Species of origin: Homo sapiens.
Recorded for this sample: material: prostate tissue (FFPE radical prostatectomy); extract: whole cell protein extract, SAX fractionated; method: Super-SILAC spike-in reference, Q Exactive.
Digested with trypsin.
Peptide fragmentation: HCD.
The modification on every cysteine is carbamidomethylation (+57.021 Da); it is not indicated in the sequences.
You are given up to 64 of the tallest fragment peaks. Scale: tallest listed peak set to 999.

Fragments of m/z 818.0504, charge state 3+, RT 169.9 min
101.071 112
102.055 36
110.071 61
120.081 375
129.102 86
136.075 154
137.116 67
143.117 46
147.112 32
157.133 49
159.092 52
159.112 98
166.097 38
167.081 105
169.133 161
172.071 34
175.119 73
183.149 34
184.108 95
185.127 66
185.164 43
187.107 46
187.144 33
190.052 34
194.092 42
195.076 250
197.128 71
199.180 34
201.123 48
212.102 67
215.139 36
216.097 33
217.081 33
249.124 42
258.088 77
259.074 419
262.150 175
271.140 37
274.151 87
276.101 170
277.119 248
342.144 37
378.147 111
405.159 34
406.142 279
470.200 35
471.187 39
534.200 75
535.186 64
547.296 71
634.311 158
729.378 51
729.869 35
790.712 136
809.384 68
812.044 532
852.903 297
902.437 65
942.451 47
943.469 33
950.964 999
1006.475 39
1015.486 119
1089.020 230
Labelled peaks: y1 +R = 175.119, y2 +S = 262.150, y4 +RE = 547.296, y4^2+ = 274.151, y12^2+ = 729.378, y13^2+ +C = 809.384, y14^2+ +S = 852.903, y15^2+ +V = 902.437, y16^2+ +P = 950.964, y17^2+ +E = 1015.486, y18^2+ +F = 1089.020, b2 +QM(+15.99) = 276.101, y16-17^2+ = 942.451, y17-18^2+ = 1006.475, b2-64 = 212.102, b2-18 = 258.088, b2-17 = 259.074, b3-18 = 405.159, b3-17 = 406.142, b4-18 = 534.200, b4-17 = 535.186, a1 = 101.071, parent-18^3+ = 812.044, VS-28 internal = 159.112, PV-28 internal = 169.133, VS internal = 187.107, PV internal = 197.128, ES internal = 217.081, TF internal = 249.124, FE internal = 277.119, Imm-E = 102.055, Imm-F = 120.081, Imm-Y = 136.075
Peptide call: QM(+15.99)FEPVSCTFTYLLGDRESR
Probability: 99%
Alternative assignments: n/a
PTMs: oxidation on M2
Monoisotopic mass: 2451.1199 Da
Mass error: +3.9 ppm
Intensity explained: 74%
Species: Homo sapiens
Measured neutral mass: 2451.129 Da